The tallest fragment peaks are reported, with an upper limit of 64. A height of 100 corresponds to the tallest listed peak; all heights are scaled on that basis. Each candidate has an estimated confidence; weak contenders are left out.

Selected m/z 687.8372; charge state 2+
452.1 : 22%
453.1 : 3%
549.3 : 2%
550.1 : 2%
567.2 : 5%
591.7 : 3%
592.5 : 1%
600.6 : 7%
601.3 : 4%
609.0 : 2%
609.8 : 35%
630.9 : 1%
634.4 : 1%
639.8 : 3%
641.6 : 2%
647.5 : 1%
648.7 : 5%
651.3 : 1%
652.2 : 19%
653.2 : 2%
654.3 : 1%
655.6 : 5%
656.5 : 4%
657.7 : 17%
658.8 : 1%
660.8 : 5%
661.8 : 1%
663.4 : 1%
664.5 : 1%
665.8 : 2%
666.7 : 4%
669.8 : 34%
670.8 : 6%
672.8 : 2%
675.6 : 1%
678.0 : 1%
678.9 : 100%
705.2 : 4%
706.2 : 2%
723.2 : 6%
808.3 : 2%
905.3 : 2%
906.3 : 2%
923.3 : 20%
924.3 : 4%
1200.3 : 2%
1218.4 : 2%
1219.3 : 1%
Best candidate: (+229.16)-GYSDRDGYGR (probable, 90%)
Modified residues: a TMT 6/10/11-plex tag on the N-terminus; Formula: C55[13C]4H88N17[15N]O20; Calculated mass: 1373.6527 Da; Precursor mass error: +5.2 ppm; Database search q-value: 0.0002; Protein: RNA-binding motif protein, X chromosome (RBMX, P38159); Residues: 259-268; Species: Homo sapiens; Order not fixed by the main ion series: G1-D4, G7-R10
Peak annotations: prec-H2O++ = 678.9 | y4 = 452.1 | b6 = 923.3 | b4 = 652.2 | y6 = 723.2 | y5 = 567.2 | b6 13C = 924.3 | y6-H2O = 705.2 | y4 13C = 453.1 | b4 13C = 653.2 | b6-H2O = 905.3

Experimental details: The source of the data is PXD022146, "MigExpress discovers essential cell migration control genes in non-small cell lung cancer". Species: Homo sapiens. Experimental condition: material: cultured cells (cell lysate); medium: RPMI with 10% FBS. Proteins were digested with trypsin. Acquisition details: instrument Orbitrap Fusion Lumos, fragmentation CID. MS2 resolution: low (0.5 m/z tolerance).